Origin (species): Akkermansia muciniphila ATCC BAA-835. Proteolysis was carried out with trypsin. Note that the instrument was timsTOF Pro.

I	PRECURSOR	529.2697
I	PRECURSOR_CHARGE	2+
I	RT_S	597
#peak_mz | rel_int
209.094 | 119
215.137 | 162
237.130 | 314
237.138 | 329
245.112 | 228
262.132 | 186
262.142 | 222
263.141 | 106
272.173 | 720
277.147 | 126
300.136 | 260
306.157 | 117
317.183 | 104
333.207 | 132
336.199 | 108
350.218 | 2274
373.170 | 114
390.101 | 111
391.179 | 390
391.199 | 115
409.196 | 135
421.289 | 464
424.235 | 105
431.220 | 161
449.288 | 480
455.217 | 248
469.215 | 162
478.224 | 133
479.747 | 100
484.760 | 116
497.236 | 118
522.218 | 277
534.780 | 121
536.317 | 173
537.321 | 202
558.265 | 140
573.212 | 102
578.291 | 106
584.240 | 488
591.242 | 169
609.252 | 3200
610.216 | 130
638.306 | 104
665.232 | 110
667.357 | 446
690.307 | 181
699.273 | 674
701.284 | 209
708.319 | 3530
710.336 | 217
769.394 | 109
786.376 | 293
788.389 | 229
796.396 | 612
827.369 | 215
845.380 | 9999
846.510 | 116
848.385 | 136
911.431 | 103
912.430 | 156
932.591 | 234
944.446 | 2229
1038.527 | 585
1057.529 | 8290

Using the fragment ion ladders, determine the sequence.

The precursor ion (m/z 529.2697, charge 2+) has a neutral mass of 1056.525 Da.

In the y series, reading runs from the C-terminus and begins at water plus a proton (19.018):
y2 262.142: +243.124 = a gap consistent with D + K, or R + S
y3 391.179: +129.037 = E
y4 522.218: +131.039 = M
y5 609.252: +87.034 = S
y6 708.319: +99.067 = V
y7 845.380: +137.061 = H
y8 944.446: +99.066 = V
End of the y ladder to MH+: 113.09 = L/I

Series: b; read from: N-terminus; start: a proton (1.007):
b 350.218: +349.211 = a gap, left open
b 449.288: +99.070 = V
b 536.317: +87.029 = S
b 667.357: +131.040 = M
b 796.396: +129.039 = E
b 911.431: +115.035 = D
MH+ minus water minus the last b ion: 128.09 = K

Answer: the peptide is IVHVSMEDK, with calculated mass 1056.527 Da. The ladders do not distinguish L from I.

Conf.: secure, 99%
Ions assigned: 845.380 y(7) | 1057.529 parent | 708.319 y(6) | 609.252 y(5) | 350.218 b(3) | 944.446 y(8) | 796.396 b(7) | 449.288 b(4) | 421.289 a(4) | 667.357 b(6) | 391.179 y(3) | 522.218 y(4) | 245.112 y(2)-NH3 | 262.142 y(2) | 827.369 y(7)-H2O | 690.307 y(6)-H2O | 536.317 b(5) | 591.242 y(5)-H2O | 373.170 y(3)-H2O | 336.199 VHV internal | 911.431 b(8)